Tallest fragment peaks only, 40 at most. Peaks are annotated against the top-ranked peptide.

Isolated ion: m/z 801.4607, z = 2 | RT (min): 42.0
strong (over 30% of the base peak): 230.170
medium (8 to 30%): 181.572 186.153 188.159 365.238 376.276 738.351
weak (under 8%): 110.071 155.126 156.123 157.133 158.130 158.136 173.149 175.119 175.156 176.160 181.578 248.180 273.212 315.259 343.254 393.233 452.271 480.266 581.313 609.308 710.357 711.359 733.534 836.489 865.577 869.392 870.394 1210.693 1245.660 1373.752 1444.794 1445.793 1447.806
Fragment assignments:
376.276 → y1 +K[+229.1629]
733.534 → y2 +K[+229.1629]
393.233 → b1 +[+229.1629]-Y
480.266 → b2 +S
609.308 → b3 +E
738.351 → b4 +E
869.392 → b5 +M
365.238 → a1
452.271 → a2
581.313 → a3
710.357 → a4
230.170 → whole tag
Candidate: [+229.1629]-YSEEMK[+229.1629]K[+229.1629]
Chance of being right: 99%
Molecular formula: C63[13C]12H123N12[15N]3O20S
Share of listed intensity explained: 57%
Bond coverage: 6 of 6
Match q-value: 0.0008
Protein match: Transcriptional activator protein Pur-alpha (Pura, P42669)
Protein positions: 273-279
Organism: Mus musculus
Order taken from the database: none

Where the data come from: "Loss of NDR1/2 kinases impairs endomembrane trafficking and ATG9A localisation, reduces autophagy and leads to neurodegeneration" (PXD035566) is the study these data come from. The biological material was derived from Mus musculus. The sample: strain: C57BL/6J background; material: hippocampus; time: postnatal day 20; extract: total proteome (phospho-enrichment flow-through), high-pH reversed-phase fraction; tmt mix: 5 control and 5 Ndr1/2 double knockout hippocampi; fraction: high-pH fraction 4. Digest: trypsin. Fragmentation: HCD; instrument: Orbitrap Eclipse.